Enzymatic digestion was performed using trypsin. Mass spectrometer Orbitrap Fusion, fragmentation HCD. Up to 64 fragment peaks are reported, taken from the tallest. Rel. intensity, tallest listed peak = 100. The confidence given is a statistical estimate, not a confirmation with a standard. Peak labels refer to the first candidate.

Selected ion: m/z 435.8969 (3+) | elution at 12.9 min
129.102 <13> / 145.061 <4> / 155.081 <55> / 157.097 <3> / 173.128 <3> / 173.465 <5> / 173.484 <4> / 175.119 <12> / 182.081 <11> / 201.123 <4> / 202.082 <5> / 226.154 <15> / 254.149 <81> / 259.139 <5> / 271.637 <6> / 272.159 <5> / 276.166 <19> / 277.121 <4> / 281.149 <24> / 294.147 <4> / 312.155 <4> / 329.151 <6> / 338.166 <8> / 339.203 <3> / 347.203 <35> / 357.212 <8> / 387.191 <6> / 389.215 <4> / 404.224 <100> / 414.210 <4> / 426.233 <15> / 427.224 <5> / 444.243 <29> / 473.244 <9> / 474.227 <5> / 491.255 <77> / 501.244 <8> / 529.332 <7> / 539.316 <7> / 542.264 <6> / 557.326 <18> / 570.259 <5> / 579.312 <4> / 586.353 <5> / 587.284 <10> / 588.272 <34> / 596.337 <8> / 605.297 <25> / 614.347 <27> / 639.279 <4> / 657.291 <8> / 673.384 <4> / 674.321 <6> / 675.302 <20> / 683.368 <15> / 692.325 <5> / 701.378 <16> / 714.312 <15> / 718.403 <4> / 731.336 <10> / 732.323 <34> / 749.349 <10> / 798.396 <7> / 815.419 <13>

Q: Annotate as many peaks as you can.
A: y1 175.12, y2 276.17, y3 347.20, y4 404.22, y5 491.26, y6 605.30, y7 692.33, y8 749.35, b3 357.21, b4 444.24, b5 557.33, b6 614.35, b7 701.38, b8 815.42, y2-NH3 259.14, y5-H2O 473.24, y5-NH3 474.23, y6-H2O 587.28, y6-NH3 588.27, y6-H2O^2 294.15, y7-H2O 674.32, y7-NH3 675.30, y8-H2O 731.34, y8-NH3 732.32, b3-H2O 339.20, b4-H2O 426.23, b5-H2O 539.32, b6-H2O 596.34, b7-H2O 683.37, b8-NH3 798.40, a5 529.33, a6 586.35, a7 673.38, internal GS 145.06, internal SL-CO 173.13, internal SL 201.12, internal SN 202.08

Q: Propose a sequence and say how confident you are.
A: KVESLGSNSGATR (prob. 99%)

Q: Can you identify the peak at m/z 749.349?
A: The peak at m/z 749.349 belongs to y8, i.e. the last 8 residues (GSNSGATR), charge 1+.

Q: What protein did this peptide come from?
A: Peptidyl-prolyl cis-trans isomerase (ppi1, B6JYP9), residues 139 to 151.

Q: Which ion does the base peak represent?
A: The signal at m/z 404.224 corresponds to y4, namely the last 4 residues (GATR), charge 1+.

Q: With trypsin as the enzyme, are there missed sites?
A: The sequence shows 1: after K1.